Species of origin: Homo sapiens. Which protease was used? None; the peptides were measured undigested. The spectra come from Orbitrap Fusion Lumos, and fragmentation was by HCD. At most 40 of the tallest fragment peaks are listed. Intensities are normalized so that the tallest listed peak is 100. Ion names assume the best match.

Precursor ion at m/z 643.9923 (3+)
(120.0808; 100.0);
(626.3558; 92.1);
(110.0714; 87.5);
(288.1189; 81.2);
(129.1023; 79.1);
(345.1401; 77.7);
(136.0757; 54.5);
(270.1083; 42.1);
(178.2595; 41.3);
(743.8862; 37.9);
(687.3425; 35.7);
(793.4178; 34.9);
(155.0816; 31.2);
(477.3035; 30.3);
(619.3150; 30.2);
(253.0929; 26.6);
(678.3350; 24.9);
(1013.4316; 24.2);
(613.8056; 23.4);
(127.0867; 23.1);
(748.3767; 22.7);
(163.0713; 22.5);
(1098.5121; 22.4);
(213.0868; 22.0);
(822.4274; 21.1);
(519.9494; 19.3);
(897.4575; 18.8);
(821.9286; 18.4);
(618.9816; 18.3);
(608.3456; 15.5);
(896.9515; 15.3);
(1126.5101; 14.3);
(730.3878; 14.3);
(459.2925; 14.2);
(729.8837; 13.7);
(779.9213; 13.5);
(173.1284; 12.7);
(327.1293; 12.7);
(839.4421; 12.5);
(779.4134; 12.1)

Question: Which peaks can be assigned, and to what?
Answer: 288.1189 = y3 +PDG; 345.1401 = y4 +G; 839.4421 = y14(2+); 896.9515 = y15(2+) +D; 253.0929 = b2 +HD; 1098.5121 = b8; 613.8056 = b9(2+) +K; 687.3425 = b10(2+) +F; 743.8862 = b11(2+) +L; 793.4178 = b12(2+) +V; 821.9286 = b13(2+) +G; 270.1083 = y3-18; 327.1293 = y4-18; 678.3350 = b10-18(2+); 127.0867 = internal GP-28; 155.0816 = internal GP; 213.0868 = internal PD; 110.0714 = imm. H; 120.0808 = imm. F; 822.4274 = b13(2+) 13C; 897.4575 = y15(2+) 13C

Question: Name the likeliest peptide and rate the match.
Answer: HDIRWNFEKFLVGPDG (99%)

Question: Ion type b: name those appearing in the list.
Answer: b2, b8, b9, b10, b11, b12 and b13.

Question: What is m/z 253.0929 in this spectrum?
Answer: m/z 253.0929 represents b2, namely the first 2 residues (HD), charge 1+.

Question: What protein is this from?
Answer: Epididymal secretory glutathione peroxidase (GPX5, O75715), residues 177 to 192 (shared; other genes: 2).